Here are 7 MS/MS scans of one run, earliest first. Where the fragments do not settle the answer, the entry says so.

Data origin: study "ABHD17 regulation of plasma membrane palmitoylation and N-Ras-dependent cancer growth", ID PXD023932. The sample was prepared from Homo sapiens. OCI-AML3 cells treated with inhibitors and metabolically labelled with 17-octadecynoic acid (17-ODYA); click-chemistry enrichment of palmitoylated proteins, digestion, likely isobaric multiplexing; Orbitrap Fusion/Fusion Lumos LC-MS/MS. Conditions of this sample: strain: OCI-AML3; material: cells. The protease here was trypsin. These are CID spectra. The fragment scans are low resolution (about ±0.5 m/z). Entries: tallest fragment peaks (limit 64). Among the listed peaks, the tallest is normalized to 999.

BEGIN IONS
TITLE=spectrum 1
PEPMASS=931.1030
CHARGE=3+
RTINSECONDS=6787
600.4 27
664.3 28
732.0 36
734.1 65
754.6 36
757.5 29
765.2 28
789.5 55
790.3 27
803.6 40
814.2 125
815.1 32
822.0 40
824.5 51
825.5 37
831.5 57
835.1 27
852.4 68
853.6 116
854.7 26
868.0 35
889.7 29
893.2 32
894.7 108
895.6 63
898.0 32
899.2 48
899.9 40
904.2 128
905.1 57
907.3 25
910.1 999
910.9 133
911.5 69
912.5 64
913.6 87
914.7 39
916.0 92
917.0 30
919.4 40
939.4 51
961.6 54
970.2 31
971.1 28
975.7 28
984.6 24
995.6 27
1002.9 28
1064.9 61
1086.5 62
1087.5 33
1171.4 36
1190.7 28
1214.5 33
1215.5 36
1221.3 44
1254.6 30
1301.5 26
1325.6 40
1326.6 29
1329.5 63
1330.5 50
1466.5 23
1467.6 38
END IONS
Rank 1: [TMT6plex]-AM[Oxidation]TDTFTLQAHDQFSPFSSS[Formyl]SGR
Confidence: 20%
Other candidates: [TMT6plex]-AM[Oxidation]TDTFTLQAHDQFSPFS[Formyl]SSSGR (20%); [TMT6plex]-AM[Oxidation]TDTFTLQAHDQFSPFSS[Formyl]SSGR (20%); [TMT6plex]-AM[Oxidation]TDTFTLQAHDQFSPFSSSS[Formyl]GR (20%)
The doubt is over which residue is modified.
Neutral mass: 2790.287 Da
Annotation (first sequence): 852.4 y(8) | 939.4 y(9) | 1086.5 y(10) | 1214.5 y(11) | 1329.5 y(12) | 664.3 b(4) | 1254.6 b(9) | 1325.6 b(10) | 732.0 b(11)²⁺ | 789.5 b(12)²⁺ | 853.6 b(13)²⁺ | 1087.5 y(10) M+1 | 1326.6 b(10) M+1 | 1330.5 y(12) M+1

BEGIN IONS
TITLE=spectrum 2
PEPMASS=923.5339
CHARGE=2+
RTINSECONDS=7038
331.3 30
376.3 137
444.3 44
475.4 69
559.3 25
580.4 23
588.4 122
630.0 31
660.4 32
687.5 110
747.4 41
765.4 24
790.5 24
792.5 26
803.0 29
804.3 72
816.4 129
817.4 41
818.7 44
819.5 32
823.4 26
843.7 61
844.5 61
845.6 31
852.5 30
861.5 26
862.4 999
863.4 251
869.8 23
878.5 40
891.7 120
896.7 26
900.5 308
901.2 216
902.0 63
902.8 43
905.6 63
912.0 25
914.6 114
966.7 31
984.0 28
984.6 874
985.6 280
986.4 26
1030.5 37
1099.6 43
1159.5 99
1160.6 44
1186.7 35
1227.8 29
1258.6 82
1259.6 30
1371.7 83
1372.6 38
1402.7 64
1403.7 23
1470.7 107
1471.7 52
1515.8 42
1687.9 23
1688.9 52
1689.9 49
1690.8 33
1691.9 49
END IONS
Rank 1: [TMT6plex]-TIS[Formyl]TSDPAEVLVK[TMT6plex]
Confidence: 85%
Other candidates: [TMT6plex]-TIST[Formyl]SDPAEVLVK[TMT6plex] (5%)
The doubt is over which residue is modified.
PTMs: a TMT 6/10/11-plex tag on the N-terminus, formylation on S3 and a TMT 6/10/11-plex tag on K13
Monoisotopic mass: 1845.0501 Da
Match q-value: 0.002
Taxon: Homo sapiens
Neutral mass: 1845.053 Da
Annotation (first sequence): 376.3 y(1) | 475.4 y(2) | 588.4 y(3) | 687.5 y(4) | 816.4 y(5) | 984.6 y(7) | 1099.6 y(8) | 1186.7 y(9) | 1402.7 y(11) | 1515.8 y(12) | 331.3 b(1) | 559.3 b(3) | 660.4 b(4) | 747.4 b(5) | 862.4 b(6) | 1030.5 b(8) | 1159.5 b(9) | 1258.6 b(10) | 1371.7 b(11) | 1470.7 b(12) | 966.7 y(7)-H2O | 844.5 b(6)-H2O | 914.6 precursor-H2O²⁺ | 817.4 y(5) M+1 | 845.6 b(6)-H2O M+1 | 863.4 b(6) M+1 | 985.6 y(7) M+1 | 1160.6 b(9) M+1 | 1259.6 b(10) M+1 | 1372.6 b(11) M+1 | 1403.7 y(11) M+1 | 1471.7 b(12) M+1

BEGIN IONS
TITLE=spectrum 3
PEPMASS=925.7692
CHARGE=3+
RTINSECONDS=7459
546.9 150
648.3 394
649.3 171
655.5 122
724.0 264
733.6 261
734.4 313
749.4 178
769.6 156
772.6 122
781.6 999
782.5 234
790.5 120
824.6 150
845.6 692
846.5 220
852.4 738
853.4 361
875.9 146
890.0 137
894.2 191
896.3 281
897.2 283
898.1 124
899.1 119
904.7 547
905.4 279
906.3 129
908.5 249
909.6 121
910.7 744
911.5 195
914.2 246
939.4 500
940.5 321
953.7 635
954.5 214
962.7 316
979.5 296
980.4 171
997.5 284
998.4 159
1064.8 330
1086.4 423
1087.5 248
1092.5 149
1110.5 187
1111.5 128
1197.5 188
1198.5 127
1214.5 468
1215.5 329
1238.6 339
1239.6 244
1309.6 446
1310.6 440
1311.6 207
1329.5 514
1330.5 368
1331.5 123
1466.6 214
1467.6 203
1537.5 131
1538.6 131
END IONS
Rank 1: [TMT6plex]-AMTDTFTLQAHDQFSPFSSSS[Formyl]GR
Confidence: 25%
Other candidates: [TMT6plex]-AMTDTFTLQAHDQFSPFS[Formyl]SSSGR (20%); [TMT6plex]-AMTDTFTLQAHDQFSPFSS[Formyl]SSGR (20%); [TMT6plex]-AMTDTFTLQAHDQFSPFSSS[Formyl]SGR (20%)
The doubt is over which residue is modified.
Taxon: Homo sapiens
Neutral mass: 2774.286 Da
Annotation (first sequence): 852.4 y(8) | 939.4 y(9) | 1086.4 y(10) | 1214.5 y(11) | 1329.5 y(12) | 1466.6 y(13) | 733.6 y(13)²⁺ | 1537.5 y(14) | 769.6 y(14)²⁺ | 890.0 y(16)²⁺ | 1064.8 y(19)²⁺ | 648.3 b(4) | 749.4 b(5) | 896.3 b(6) | 997.5 b(7) | 1110.5 b(8) | 1238.6 b(9) | 1309.6 b(10) | 724.0 b(11)²⁺ | 781.6 b(12)²⁺ | 845.6 b(13)²⁺ | 962.7 b(15)²⁺ | 1197.5 y(11)-NH3 | 979.5 b(7)-H2O | 1092.5 b(8)-H2O | 649.3 b(4) M+1 | 853.4 y(8) M+1 | 980.4 b(7)-H2O M+1 | 998.4 b(7) M+1 | 1087.5 y(10) M+1 | 1111.5 b(8) M+1 | 1198.5 y(11)-NH3 M+1 | 1215.5 y(11) M+1 | 1239.6 b(9) M+1 | 1310.6 b(10) M+1 | 1330.5 y(12) M+1 | 1467.6 y(13) M+1 | 1538.6 y(14) M+1

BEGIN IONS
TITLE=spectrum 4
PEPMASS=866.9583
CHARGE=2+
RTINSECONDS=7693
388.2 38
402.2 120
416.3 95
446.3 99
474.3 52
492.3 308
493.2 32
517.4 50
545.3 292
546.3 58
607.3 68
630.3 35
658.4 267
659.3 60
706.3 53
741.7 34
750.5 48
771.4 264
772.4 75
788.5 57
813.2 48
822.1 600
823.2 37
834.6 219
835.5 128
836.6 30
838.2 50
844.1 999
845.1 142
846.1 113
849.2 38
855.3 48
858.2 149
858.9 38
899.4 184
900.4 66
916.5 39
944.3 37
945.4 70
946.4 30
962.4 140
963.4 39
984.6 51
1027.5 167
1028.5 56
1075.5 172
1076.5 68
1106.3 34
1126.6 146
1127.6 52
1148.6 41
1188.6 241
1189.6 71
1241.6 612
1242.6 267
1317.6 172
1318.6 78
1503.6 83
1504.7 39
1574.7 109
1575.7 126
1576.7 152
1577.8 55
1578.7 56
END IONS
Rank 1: [TMT6plex]-WELLQQVDTS[Formyl]TR
Confidence: 35%
Other candidates: [TMT6plex]-WELLQQVDT[Formyl]STR (25%); [TMT6plex]-WELLQQVDTST[Formyl]R (25%)
The doubt is over which residue is modified.
Taxon: Homo sapiens
Neutral mass: 1731.902 Da
Annotation (first sequence): 492.3 y(4) | 607.3 y(5) | 706.3 y(6) | 962.4 y(8) | 1075.5 y(9) | 1188.6 y(10) | 1317.6 y(11) | 416.3 b(1) | 545.3 b(2) | 658.4 b(3) | 771.4 b(4) | 899.4 b(5) | 1027.5 b(6) | 1126.6 b(7) | 1241.6 b(8) | 944.3 y(8)-H2O | 945.4 y(8)-NH3 | 388.2 a(1) | 517.4 a(2) | 630.3 a(3) | 858.2 precursor-H2O²⁺ | 493.2 y(4) M+1 | 546.3 b(2) M+1 | 772.4 b(4) M+1 | 900.4 b(5) M+1 | 946.4 y(8)-NH3 M+1 | 963.4 y(8) M+1 | 1028.5 b(6) M+1 | 1076.5 y(9) M+1 | 1127.6 b(7) M+1 | 1189.6 y(10) M+1 | 1242.6 b(8) M+1 | 1318.6 y(11) M+1

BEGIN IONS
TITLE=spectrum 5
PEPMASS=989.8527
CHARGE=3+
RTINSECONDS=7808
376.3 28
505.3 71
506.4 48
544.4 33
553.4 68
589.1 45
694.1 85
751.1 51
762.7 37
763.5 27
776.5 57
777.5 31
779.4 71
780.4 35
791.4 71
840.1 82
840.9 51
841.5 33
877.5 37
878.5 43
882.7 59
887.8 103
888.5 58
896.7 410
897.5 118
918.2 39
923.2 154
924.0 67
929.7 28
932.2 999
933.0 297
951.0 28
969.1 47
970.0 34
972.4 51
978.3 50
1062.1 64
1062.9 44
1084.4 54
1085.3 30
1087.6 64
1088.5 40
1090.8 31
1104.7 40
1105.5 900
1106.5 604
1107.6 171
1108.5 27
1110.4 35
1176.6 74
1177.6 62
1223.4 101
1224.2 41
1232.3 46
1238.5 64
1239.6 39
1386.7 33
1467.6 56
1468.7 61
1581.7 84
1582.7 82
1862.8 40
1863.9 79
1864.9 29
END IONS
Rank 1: [TMT6plex]-YLSSVS[Formyl]SQETQGGPLAPMTGTIEK[TMT6plex]
Confidence: 35%
Other candidates: [TMT6plex]-YLSSVSS[Formyl]QETQGGPLAPMTGTIEK[TMT6plex] (35%); [TMT6plex]-YLS[Formyl]SVSSQETQGGPLAPMTGTIEK[TMT6plex] (5%); [TMT6plex]-YLSS[Formyl]VSSQETQGGPLAPMTGTIEK[TMT6plex] (5%)
The doubt is over which residue is modified.
Taxon: Homo sapiens
Neutral mass: 2966.536 Da
Annotation (first sequence): 376.3 y(1) | 505.3 y(2) | 776.5 y(5) | 877.5 y(6) | 1105.5 y(8) | 553.4 y(8)²⁺ | 1176.6 y(9) | 1386.7 y(11) | 694.1 y(11)²⁺ | 751.1 y(13)²⁺ | 779.4 b(5) | 1238.5 b(9) | 1467.6 b(11) | 762.7 b(12)²⁺ | 1581.7 b(13) | 791.4 b(13)²⁺ | 840.1 b(14)²⁺ | 896.7 b(15)²⁺ | 1862.8 b(16) | 932.2 b(16)²⁺ | 923.2 b(16)-H2O²⁺ | 887.8 b(15)-H2O²⁺ or b(15)-NH3²⁺ | 777.5 y(5) M+1 | 780.4 b(5) M+1 | 1106.5 y(8) M+1 | 1177.6 y(9) M+1 | 1239.6 b(9) M+1 | 1468.7 b(11) M+1 | 1582.7 b(13) M+1

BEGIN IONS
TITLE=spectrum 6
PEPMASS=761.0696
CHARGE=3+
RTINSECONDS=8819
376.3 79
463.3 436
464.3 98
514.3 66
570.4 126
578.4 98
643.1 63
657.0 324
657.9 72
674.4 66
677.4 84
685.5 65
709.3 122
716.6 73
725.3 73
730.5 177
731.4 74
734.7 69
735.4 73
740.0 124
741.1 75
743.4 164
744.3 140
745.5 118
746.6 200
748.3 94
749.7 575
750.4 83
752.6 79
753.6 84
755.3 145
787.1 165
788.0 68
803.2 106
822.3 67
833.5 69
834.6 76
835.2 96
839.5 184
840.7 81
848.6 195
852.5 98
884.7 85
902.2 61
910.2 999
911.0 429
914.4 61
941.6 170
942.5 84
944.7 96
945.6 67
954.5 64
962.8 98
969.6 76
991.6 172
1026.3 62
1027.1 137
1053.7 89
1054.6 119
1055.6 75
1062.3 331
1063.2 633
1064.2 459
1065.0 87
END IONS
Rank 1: [TMT6plex]-AVNYVGAGTVEFIMDSK[TMT6plex], carrying a sodium ion in place of a proton (+21.982 Da) at an undetermined site
Confidence: 90%
Taxon: Homo sapiens
Neutral mass: 2280.187 Da
Annotation: 376.3 y(1) | 463.3 y(2) | 578.4 y(3) | 709.3 y(4) | 822.3 y(5) | 969.6 y(6) | 753.6 y(12)²⁺ | 803.2 y(13)²⁺ | 884.7 y(14)²⁺ | 941.6 y(15)²⁺ | 514.3 b(3) | 677.4 b(4) | 833.5 b(6) | 1062.3 b(9) | 657.0 b(11)²⁺ | 730.5 b(12)²⁺ | 787.1 b(13)²⁺ | 852.5 b(14)²⁺ | 910.2 b(15)²⁺ | 755.3 precursor-H2O³⁺ | 464.3 y(2) M+1

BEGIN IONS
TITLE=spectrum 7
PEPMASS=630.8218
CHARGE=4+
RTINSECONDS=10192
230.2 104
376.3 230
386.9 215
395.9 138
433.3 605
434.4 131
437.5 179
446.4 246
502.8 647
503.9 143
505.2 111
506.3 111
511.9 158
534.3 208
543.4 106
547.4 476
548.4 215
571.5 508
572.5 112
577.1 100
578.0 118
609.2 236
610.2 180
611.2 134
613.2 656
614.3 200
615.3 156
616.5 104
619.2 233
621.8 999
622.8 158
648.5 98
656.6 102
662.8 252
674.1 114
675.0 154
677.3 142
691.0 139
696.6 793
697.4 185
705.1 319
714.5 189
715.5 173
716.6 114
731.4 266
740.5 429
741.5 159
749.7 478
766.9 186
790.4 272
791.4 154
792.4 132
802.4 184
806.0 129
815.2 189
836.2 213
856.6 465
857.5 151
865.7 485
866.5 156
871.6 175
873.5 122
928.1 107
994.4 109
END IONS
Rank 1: [TMT6plex]-ADC[Carbamidomethyl]TITMADSDFLALMTGK[TMT6plex] isolated at M+1
Confidence: 99%
PTMs: a TMT 6/10/11-plex tag on the N-terminus, carbamidomethylation on C3 and a TMT 6/10/11-plex tag on K19
Monoisotopic mass: 2518.2523 Da
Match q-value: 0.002
Taxon: Homo sapiens
Neutral mass: 2519.258 Da (M+1 peak)
Annotation: 376.3 y(1) | 433.3 y(2) | 534.3 y(3) | 613.2 y(9)²⁺ | 656.6 y(10)²⁺ | 749.7 y(12)²⁺ | 815.2 y(13)²⁺ | 865.7 y(14)²⁺ | 677.3 b(4) | 790.4 b(5) | 547.4 b(8)²⁺ | 648.5 b(10)²⁺ | 836.2 b(13)²⁺ | 871.6 b(14)²⁺ | 928.1 b(15)²⁺ | 873.5 b(6)-H2O | 434.4 y(2) M+1 | 791.4 b(5) M+1